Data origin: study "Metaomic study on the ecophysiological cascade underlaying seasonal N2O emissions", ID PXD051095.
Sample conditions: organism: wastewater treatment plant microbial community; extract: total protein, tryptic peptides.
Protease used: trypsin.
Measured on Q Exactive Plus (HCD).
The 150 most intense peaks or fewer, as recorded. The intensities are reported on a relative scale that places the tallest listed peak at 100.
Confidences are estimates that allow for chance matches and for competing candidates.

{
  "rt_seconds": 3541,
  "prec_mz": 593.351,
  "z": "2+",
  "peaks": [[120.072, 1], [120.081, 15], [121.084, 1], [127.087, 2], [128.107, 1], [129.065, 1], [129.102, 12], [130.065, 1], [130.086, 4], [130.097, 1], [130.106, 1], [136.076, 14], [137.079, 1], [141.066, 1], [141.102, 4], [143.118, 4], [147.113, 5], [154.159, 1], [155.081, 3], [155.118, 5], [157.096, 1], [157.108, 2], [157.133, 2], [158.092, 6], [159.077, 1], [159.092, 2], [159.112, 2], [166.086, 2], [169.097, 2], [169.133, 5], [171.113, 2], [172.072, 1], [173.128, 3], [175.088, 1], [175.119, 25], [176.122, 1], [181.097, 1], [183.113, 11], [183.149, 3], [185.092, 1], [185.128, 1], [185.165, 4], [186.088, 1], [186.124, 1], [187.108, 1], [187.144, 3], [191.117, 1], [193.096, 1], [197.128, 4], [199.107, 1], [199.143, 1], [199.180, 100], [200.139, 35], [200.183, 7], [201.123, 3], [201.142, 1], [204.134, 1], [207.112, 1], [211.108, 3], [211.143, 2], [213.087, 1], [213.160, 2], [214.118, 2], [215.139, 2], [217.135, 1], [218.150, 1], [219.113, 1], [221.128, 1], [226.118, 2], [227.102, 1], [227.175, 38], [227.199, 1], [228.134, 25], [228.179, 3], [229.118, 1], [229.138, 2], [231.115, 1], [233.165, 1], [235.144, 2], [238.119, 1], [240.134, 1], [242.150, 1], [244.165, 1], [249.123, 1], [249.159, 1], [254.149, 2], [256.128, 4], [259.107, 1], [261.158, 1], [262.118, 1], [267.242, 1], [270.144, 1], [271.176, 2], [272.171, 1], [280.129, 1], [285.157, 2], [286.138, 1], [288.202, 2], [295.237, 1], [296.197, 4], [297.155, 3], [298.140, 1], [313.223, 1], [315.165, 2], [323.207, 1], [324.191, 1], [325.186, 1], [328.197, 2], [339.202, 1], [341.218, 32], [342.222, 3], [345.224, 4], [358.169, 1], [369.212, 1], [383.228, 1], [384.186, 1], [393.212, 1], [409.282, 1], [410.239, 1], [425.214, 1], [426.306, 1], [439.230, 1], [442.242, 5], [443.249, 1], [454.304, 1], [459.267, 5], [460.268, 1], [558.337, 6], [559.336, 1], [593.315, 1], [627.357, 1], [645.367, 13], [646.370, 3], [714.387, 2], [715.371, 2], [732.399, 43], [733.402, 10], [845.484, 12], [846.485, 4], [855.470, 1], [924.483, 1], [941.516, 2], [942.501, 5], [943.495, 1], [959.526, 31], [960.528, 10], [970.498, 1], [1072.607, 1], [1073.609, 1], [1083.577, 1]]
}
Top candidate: IINISSVNGLR
Confidence: firm
PTMs: none | Chemical formula: C51H92N16O16 | Calculated monoisotopic mass: 1184.6877 Da | Share of listed intensity explained: 74% | Neutral mass: 1184.687 Da | Order not shown by the fragments: none
Ions assigned: 143.118 is GL-CO internal, 157.108 is y_1-H2O, 158.092 is y_1-NH3, 159.112 is SV-CO internal, 169.097 is SV-H2O internal, 171.113 is GL internal, 172.072 is NG internal, 173.128 is IS-CO internal, 175.119 is y_1, 176.122 is y_1 M+1, 183.113 is IS-H2O internal, 186.124 is VN-CO internal, 187.108 is SV internal, 199.180 is a_2, 200.139 is IN-CO internal, 200.183 is a_2 M+1, 201.123 is IS internal, 201.142 is IN-CO internal M+1, 214.118 is VN internal, 227.175 is b_2, 228.134 is IN internal, 228.179 is b_2 M+1, 229.138 is IN internal M+1, 271.176 is y_2-NH3, 285.157 is NGL internal, 288.202 is y_2, 297.155 is NIS-H2O internal, 313.223 is a_3, 315.165 is NIS internal, 323.207 is b_3-H2O, 324.191 is b_3-NH3, 328.197 is y_3-NH3, 341.218 is b_3, 342.222 is b_3 M+1, 345.224 is y_3, 358.169 is SVNG internal, 426.306 is a_4, 442.242 is y_4-NH3, 443.249 is y_4-NH3 M+1, 454.304 is b_4, 459.267 is y_4, 460.268 is y_4 M+1, 558.337 is y_5, 559.336 is y_5 M+1, 627.357 is y_6-H2O, 645.367 is y_6, 646.370 is y_6 M+1, 714.387 is y_7-H2O, 715.371 is y_7-NH3, 732.399 is y_7, 733.402 is y_7 M+1, 845.484 is y_8, 846.485 is y_8 M+1, 941.516 is y_9-H2O, 942.501 is y_9-NH3, 959.526 is y_9, 960.528 is y_9 M+1, 1072.607 is y_10, 1073.609 is y_10 M+1